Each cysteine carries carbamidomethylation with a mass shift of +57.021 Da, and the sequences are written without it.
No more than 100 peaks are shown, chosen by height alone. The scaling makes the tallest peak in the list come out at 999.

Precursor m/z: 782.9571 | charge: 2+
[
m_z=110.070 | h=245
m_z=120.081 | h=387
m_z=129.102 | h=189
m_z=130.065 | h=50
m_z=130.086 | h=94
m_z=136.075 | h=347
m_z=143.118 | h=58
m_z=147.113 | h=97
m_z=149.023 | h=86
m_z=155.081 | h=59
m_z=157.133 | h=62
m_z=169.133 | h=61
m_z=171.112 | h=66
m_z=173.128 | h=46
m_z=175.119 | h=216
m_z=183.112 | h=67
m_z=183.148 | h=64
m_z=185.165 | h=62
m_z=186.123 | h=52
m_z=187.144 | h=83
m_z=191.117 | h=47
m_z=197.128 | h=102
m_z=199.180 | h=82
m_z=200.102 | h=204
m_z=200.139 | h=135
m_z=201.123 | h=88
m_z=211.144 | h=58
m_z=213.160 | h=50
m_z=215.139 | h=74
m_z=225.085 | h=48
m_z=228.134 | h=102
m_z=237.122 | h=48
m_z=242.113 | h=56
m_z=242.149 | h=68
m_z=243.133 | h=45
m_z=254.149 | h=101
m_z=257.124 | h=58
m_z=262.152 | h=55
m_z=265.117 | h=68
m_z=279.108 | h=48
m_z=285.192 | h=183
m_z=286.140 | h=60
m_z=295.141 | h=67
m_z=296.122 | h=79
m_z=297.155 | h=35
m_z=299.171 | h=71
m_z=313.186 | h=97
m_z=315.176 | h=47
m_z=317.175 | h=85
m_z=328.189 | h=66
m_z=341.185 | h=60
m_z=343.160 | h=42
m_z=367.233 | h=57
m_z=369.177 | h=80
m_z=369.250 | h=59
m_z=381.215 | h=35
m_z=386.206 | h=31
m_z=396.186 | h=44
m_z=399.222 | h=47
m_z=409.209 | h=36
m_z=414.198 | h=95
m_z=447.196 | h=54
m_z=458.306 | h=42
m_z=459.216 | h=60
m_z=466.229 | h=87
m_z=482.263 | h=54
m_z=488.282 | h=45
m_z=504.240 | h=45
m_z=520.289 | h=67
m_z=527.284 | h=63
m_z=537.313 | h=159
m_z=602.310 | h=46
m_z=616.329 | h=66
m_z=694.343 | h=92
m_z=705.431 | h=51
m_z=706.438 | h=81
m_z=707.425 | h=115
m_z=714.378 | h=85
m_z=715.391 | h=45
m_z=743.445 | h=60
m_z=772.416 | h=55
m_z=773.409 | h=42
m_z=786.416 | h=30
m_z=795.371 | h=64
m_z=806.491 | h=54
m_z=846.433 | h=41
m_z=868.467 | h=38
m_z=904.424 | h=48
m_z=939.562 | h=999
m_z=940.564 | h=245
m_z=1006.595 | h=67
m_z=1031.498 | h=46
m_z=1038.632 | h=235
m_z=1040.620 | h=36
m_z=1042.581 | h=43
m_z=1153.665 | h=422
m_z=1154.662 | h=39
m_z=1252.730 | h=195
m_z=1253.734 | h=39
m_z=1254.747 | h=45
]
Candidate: AGAIVDVPVGVELLGR, 0.99
Modifications: none
Calculated mass: 1563.8984 Da
Mass error: +0.8 ppm
Explained intensity: 37%
Backbone bonds with an ion: 8 of 15
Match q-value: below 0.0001
Species: Schistosoma mansoni
Measured neutral mass: 1563.900 Da
Order not fixed by the main ion series: A1-A3, P8-V9, G10-E12, L13-G15
Annotated peaks: y(1) = 175.119, b(3) = 200.102, internal GAI = 242.149, internal PVG = 254.149, a(4) = 285.192, internal GVE = 286.140, b(4) = 313.186, internal IVD = 328.189, internal AIVD = 399.222, y(4) = 458.306, internal PVGVE = 482.263, b(6) = 527.284, y(7) = 743.445, y(9) = 939.562, y(9) M+1 = 940.564, y(10) = 1038.632, y(11) = 1153.665, y(11) M+1 = 1154.662, y(12) = 1252.730, y(12) M+1 = 1253.734, y(12) M+2 = 1254.747

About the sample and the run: Origin (species): Schistosoma mansoni. Sample conditions: material: male head; time: adult, 45 days after mouse infection; sex: male. The peptides come from proteins digested with trypsin.